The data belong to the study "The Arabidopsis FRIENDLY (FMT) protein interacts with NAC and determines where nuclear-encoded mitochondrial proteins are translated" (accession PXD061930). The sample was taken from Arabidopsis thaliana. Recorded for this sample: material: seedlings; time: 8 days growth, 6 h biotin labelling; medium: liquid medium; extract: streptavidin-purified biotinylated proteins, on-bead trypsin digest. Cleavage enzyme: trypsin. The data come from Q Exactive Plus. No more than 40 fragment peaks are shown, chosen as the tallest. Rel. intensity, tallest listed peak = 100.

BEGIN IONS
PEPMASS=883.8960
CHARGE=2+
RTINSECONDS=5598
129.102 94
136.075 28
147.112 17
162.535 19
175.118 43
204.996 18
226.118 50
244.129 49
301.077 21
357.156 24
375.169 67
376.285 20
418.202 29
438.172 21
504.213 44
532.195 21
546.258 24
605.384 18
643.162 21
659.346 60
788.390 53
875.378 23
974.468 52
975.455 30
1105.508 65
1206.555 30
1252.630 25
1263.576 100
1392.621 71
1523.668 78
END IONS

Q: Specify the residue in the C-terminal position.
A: R, arginine.

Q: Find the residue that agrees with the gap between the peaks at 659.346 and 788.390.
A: Taking the difference yields 129.044, in agreement with glutamate (E), residue mass 129.043.

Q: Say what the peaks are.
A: 175.118: y1, 418.202: y3, 546.258: y4, 659.346: y5, 788.390: y6, 974.468: y7, 1105.508: y8, 1206.555: y9, 1263.576: y10, 1392.621: y11, 1523.668: y12, 244.129: b2, 375.169: b3, 504.213: b4, 226.118: b2-H2O, 357.156: b3-H2O, 875.378: parent-NH3(2+)

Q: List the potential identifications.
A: DKMEGTMWELQQDR
Estimated confidence: 0.99

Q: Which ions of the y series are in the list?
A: y1, y3, y4, y5, y6, y7, y8, y9, y10, y11 and y12.

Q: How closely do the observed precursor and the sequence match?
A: We calculate m/z 883.8955, so the error is +0.6 ppm.

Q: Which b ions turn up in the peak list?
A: b2, b3 and b4.